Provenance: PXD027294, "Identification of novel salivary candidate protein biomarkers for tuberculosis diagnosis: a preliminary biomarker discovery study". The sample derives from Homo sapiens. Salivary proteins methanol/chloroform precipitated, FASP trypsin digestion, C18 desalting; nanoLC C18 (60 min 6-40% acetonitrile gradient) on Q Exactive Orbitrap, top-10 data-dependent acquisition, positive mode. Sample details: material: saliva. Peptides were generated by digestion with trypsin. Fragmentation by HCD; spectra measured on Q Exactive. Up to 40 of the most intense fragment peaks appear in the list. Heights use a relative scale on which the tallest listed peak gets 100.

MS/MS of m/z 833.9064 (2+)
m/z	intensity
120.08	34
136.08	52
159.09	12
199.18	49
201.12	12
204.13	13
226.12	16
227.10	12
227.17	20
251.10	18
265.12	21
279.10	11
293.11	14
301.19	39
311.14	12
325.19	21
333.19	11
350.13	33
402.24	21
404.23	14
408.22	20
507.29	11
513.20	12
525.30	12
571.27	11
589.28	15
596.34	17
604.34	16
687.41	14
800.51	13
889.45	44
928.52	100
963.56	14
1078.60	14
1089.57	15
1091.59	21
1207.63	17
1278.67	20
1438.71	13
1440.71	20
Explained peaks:
120.08: immonium F
136.08: immonium Y
159.09: immonium W
204.13: y2
265.12: a2
293.11: b2
301.19: y3
402.24: y4
589.28: internal PFGWT
889.45: y8
1089.57: y10
Call: YEDGLSLPFGWTPGK 90%
PTMs: none; Calculated mass: 1665.8039 Da; Error: -3.4 ppm; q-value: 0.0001; Taxon: Homo sapiens; Cleavage: one end was not made by the enzyme; Order taken from the database: Y1-E2, D3-L5, S6-L7, P8-W11, G14-K15